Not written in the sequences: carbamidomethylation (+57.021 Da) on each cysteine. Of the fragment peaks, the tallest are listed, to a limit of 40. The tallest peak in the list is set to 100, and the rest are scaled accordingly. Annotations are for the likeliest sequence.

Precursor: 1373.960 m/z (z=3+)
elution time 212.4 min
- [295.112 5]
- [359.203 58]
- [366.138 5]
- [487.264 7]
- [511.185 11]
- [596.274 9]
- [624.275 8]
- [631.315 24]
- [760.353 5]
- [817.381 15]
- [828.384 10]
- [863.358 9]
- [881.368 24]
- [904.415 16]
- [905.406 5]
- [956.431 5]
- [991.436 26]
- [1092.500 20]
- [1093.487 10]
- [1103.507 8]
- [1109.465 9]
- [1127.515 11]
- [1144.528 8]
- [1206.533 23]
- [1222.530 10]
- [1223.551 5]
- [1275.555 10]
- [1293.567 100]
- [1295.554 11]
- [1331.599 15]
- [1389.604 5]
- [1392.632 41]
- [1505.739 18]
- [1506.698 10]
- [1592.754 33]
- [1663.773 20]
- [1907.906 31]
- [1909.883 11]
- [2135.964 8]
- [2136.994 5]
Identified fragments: 359.203 y3; 487.264 y4; 631.315 y6; 760.353 y7; 817.381 y8; 904.415 y9; 991.436 y10; 1092.500 y11; 1206.533 y12; 1293.567 y13; 1392.632 y14; 1505.739 y15; 1592.754 y16; 1663.773 y17; 1907.906 y19; 2135.964 y22; 295.112 b2; 511.185 b4; 624.275 b5; 881.368 b7; 1109.465 b9; 1222.530 b10; 1275.555 y13-H2O; 863.358 b7-H2O; 596.274 a5
Suggested sequence: MYTDIQEPMLSAAQEQFGGNPFASLVSNTSSGEGSQPSR isolated at M+1
Confidence in the match: 60%
Lower-ranked matches: MYTDIQEPMLSAAQEQFGGN(deam)PFASLVSNTSSGEGSQPSR, 15%; MYTDIQEPMLSAAQ(deam)EQFGGNPFASLVSNTSSGEGSQPSR, 5%; MYTDIQEPMLSAAQEQ(deam)FGGNPFASLVSNTSSGEGSQPSR, 5%
Observed mass: 4118.858 Da (M+1 peak)

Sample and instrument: Biological source: Homo sapiens. Sample details: strain: OVISE; material: cultured cells; genotype: ARID1A mutant with tet-inducible wild-type ARID1A; treatment: vehicle (DMSO); time: 96 h; medium: RPMI 1640 with 10% fetal calf serum. Enzyme used for proteolysis: trypsin. Tandem mass spectra were obtained by HCD.